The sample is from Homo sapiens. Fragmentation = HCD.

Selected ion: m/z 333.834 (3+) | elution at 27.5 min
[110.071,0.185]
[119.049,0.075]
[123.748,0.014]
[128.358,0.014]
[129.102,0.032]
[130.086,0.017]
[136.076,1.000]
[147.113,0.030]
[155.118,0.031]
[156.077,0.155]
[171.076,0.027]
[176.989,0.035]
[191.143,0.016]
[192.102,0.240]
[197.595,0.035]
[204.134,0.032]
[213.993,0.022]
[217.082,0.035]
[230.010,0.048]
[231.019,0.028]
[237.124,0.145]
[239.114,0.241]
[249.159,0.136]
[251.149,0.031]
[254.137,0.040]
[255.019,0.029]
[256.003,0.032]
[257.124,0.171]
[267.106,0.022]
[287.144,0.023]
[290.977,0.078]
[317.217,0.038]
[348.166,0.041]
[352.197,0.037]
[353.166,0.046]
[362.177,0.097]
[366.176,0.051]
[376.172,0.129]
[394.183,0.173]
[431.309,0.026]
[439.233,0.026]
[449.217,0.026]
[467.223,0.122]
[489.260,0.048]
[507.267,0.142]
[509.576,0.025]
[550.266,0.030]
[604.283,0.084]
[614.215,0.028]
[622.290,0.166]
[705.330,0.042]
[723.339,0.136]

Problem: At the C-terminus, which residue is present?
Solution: Histidine, H.

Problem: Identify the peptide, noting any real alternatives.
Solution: LYTDIHTH
ID confidence: very high

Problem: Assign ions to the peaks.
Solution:
immonium H: 110.071
immonium Y: 136.076
y1: 156.077
y3^2: 197.595
TD internal: 217.082
y2-18: 239.114
a2: 249.159
IH internal: 251.149
y4^2: 254.137
y2: 257.124
IHT internal: 352.197
y6-18^2: 353.166
y6^2: 362.177
DIH internal: 366.176
y3-18: 376.172
y3: 394.183
TDIH internal: 467.223
y4-18: 489.260
y4: 507.267
y5-18: 604.283
y5: 622.290
y6-18: 705.330
y6: 723.339

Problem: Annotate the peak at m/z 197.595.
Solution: m/z 197.595: y3^2, the last 3 residues (HTH), charge 2+.

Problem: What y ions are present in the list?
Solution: y1, y2, y3, y4, y5 and y6.

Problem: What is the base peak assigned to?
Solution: The ion immonium Y accounts for m/z 136.076: the immonium ion of tyrosine.